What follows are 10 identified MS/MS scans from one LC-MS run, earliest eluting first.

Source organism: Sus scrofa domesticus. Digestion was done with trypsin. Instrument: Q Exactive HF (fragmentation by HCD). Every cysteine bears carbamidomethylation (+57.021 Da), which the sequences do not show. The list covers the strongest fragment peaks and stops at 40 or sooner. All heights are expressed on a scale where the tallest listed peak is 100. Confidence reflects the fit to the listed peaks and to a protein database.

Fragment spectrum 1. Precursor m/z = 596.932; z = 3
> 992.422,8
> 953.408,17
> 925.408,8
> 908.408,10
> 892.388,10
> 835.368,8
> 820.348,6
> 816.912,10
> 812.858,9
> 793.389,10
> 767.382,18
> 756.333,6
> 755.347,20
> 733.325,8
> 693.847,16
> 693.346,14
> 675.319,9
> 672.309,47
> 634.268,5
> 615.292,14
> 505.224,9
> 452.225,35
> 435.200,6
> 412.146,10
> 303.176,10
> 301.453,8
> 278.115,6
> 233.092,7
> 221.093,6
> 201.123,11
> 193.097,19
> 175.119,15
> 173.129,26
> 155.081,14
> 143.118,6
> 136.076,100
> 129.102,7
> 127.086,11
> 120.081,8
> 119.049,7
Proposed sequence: YDSRPGGYGYGYGYGR as its M+1 isotope
Conf.: 99%
Close rivals: none
Mods: none | Source protein: RNA-binding protein 3 (RBM3, A0A8D1B194) | Protein positions: 115-130 | Organism: Sus scrofa | Measured neutral mass: 1787.774 Da (M+1 peak)
What each peak is: immonium Y 136.08; y6 672.31; y4 452.23; y14++ 755.35; internal-GY-CO 193.10; b9 953.41; y1 175.12; y5 615.29; internal-PG 155.08; internal-PG-CO 127.09; y8 892.39; y15++ 812.86; b7 733.33; y7 835.37; a9 925.41; internal-GY 221.09; internal-GGY 278.12; y4-NH3 435.20

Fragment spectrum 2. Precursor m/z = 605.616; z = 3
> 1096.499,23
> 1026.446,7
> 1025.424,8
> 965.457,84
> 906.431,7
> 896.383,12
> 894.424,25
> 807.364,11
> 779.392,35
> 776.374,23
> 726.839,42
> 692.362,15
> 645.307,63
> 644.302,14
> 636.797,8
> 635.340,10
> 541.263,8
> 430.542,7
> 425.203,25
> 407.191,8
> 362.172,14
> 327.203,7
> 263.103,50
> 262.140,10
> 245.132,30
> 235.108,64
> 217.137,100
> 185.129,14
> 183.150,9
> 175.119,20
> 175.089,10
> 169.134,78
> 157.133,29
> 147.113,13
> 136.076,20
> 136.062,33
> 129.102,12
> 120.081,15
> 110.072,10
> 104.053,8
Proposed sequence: DFVYPSSTRDPSASER as its M+1 isotope
Conf.: 90%
Close rivals: none
Mods: none | Measured neutral mass: 1813.826 Da (M+1 peak)
What each peak is: a2 235.11; y12++ 645.31; b2 263.10; y13++ 726.84; y14++ 776.37; y1 175.12; immonium Y 136.08; immonium F 120.08; b3 362.17; internal-PSSTRD 644.30; y12-NH3++ 636.80

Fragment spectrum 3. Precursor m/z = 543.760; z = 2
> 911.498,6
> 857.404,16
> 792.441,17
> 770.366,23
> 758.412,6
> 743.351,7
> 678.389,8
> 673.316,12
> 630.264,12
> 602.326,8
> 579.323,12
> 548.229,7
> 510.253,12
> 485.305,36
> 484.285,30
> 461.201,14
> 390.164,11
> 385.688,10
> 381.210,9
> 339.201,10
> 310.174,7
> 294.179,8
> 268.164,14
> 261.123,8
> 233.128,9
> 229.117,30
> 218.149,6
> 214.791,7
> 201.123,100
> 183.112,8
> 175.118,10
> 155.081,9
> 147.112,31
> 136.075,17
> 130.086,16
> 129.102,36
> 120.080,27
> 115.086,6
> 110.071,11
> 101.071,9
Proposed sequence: DLSPYEAYK as its M+1 isotope
Conf.: 99%
Close rivals: none
Mods: none | Measured neutral mass: 1085.505 Da (M+1 peak)
What each peak is: a2 201.12; y1-H2O 129.10; y1 147.11; b2 229.12; y6 770.37; immonium Y 136.08; y7 857.40; y1-NH3 130.09; internal-PYEA 461.20; y4 510.25; y5 673.32; internal-PYE 390.16; y6++ 385.69; internal-PY-CO 233.13; y3 381.21; internal-PY 261.12; y2 310.17

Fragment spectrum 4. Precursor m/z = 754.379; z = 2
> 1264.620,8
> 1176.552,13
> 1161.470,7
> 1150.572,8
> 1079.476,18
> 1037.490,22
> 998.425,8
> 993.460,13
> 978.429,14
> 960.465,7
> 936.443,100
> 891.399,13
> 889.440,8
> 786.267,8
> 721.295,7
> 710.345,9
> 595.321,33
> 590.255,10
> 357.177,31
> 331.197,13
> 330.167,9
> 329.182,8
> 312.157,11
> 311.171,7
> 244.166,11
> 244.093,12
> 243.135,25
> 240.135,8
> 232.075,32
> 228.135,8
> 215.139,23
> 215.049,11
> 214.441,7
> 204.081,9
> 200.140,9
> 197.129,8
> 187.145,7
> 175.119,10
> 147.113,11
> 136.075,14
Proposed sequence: IENLTPEDSGLYR as its M+1 isotope
Conf.: 99%
Close rivals: none
Mods: none | Measured neutral mass: 1506.743 Da (M+1 peak)
What each peak is: y8 936.44; y5 595.32; b3 357.18; b2 243.14; a2 215.14; y9 1037.49; immonium Y 136.08; internal-EN 244.09; y1 175.12; internal-NL-CO 200.14; y6 710.35; a3 329.18; y11 1264.62; y10 1150.57; internal-NL 228.14

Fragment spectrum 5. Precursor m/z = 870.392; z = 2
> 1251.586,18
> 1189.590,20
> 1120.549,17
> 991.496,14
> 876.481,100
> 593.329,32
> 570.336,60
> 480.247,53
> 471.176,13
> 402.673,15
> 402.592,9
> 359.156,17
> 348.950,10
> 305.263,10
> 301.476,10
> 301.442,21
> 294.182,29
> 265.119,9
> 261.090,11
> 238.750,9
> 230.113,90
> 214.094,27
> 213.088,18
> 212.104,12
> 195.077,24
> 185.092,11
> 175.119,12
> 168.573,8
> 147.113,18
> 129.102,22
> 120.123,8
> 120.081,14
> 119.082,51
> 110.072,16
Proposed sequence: TQEEMEDPSVIGEFK as its M+1 isotope
Conf.: 99%
Close rivals: none
Mods: none | Measured neutral mass: 1738.769 Da (M+1 peak)
What each peak is: y8 876.48; b2 230.11; y4 480.25; y5 593.33; y2 294.18; y1-H2O 129.10; y11 1251.59; b2-NH3 213.09; y1 147.11; y10 1120.55; b3 359.16; y9 991.50; immonium F 120.08; b4-NH3 471.18; b2-H2O 212.10; internal-PS 185.09; internal-EM 261.09

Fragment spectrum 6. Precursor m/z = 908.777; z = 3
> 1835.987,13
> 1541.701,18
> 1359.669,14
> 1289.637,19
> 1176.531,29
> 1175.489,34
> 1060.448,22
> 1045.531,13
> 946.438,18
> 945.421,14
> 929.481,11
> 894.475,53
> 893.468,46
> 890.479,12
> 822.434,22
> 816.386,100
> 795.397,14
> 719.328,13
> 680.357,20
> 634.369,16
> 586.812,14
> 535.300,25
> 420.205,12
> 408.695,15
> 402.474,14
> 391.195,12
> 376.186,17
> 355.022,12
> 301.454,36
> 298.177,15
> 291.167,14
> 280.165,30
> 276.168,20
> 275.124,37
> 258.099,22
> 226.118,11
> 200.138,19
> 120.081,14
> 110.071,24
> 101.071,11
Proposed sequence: LGQHVVGMAPLSVGSLDDEPGGEAETR as its M+3 isotope
Conf.: 90%
Close rivals: none
Mods: none | Source protein: Elongation factor Ts, mitochondrial (TSFM, A0A8D1KUS8) | Protein positions: 314-340 | Organism: Sus scrofa | Measured neutral mass: 2723.309 Da (M+3 peak)
What each peak is: y8 816.39; b9 iso1 894.48; b9 893.47; y11 1175.49; internal-PLS-H2O 280.17; b5 535.30; immonium H 110.07; b8 822.43; y10 1060.45; y2 276.17; b6 634.37; y8++ 408.70; internal-PLS 298.18; y9 945.42; b12-H2O++ 586.81; y7 719.33; immonium Q 101.07

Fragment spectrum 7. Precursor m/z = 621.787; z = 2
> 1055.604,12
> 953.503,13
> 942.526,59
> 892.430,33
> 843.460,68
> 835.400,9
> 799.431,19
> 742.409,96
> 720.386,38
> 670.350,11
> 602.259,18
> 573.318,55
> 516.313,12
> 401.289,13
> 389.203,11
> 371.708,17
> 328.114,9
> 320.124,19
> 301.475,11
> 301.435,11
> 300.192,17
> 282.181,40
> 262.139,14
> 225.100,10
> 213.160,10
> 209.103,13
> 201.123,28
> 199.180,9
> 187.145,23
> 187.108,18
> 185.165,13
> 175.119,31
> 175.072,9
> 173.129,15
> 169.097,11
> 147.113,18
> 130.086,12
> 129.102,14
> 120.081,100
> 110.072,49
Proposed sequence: DSFGDFPAMVR as its M+1 isotope
Conf.: 99%
Close rivals: none
Mods: none | Source protein: Lysosomal alpha-glucosidase (GAA, A0A0B8RTN9) | Protein positions: 414-424 | Organism: Sus scrofa | Measured neutral mass: 1241.559 Da (M+1 peak)
What each peak is: immonium F 120.08; y5 573.32; y6 720.39; y8 892.43; y1 175.12; internal-FGD 320.12; a2 175.07

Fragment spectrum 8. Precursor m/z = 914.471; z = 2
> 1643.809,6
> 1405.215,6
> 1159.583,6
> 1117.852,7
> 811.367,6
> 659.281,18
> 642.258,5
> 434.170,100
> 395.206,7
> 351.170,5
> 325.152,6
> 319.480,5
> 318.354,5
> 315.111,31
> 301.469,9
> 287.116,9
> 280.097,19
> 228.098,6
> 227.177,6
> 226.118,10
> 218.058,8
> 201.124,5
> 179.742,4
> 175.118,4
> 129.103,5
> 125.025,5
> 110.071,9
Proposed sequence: LLLSQLGENTVPQPGCT as its M+1 isotope
Conf.: 90%
Close rivals: none
Mods: only the fixed ones | Measured neutral mass: 1826.927 Da (M+1 peak)
What each peak is: y4 434.17; internal-PGC 315.11; y2 280.10; y6 659.28; internal-PQ 226.12; internal-GC 218.06; b2 227.18; internal-LS 201.12; y6-NH3 642.26

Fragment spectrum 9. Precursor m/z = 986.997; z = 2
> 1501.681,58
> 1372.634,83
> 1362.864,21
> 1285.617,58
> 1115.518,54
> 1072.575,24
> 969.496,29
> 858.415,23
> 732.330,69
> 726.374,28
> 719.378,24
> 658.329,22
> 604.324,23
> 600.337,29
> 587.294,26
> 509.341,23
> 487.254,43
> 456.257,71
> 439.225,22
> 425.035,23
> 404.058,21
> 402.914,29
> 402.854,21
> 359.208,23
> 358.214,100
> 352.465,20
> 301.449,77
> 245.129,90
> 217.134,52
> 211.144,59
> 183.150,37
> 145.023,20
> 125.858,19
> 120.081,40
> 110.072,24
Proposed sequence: IPFLESGLEQAEAMPSPR as its M+1 isotope
Conf.: 99%
Close rivals: none
Mods: none | Measured neutral mass: 1971.979 Da (M+1 peak)
What each peak is: b3 358.21; internal-PF 245.13; y13 1372.63; y4 456.26; b2 211.14; y12 1285.62; y14 1501.68; y10 1115.52; internal-PF-CO 217.13; internal-PFLE 487.25; immonium F 120.08; a2 183.15; b5 600.34; b7-H2O 726.37; y5 587.29; y3 359.21; y8 858.42; y6 658.33; y4-NH3 439.23

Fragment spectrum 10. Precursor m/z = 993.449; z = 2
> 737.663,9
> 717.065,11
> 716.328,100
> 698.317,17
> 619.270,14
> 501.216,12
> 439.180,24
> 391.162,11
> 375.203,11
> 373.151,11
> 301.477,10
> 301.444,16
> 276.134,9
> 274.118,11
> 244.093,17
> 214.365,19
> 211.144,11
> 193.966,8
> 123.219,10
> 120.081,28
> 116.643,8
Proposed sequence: ENFQVFDFELPPEDMK as its M+1 isotope
Conf.: 85%
Close rivals: none
Mods: none | Measured neutral mass: 1984.883 Da (M+1 peak)
What each peak is: y6 716.33; immonium F 120.08; internal-PPED 439.18; y6-H2O 698.32; b2 244.09; y5 619.27; b4-H2O 501.22; internal-LP 211.14; b3 391.16; internal-FQV 375.20; b3-H2O 373.15; internal-FQ 276.13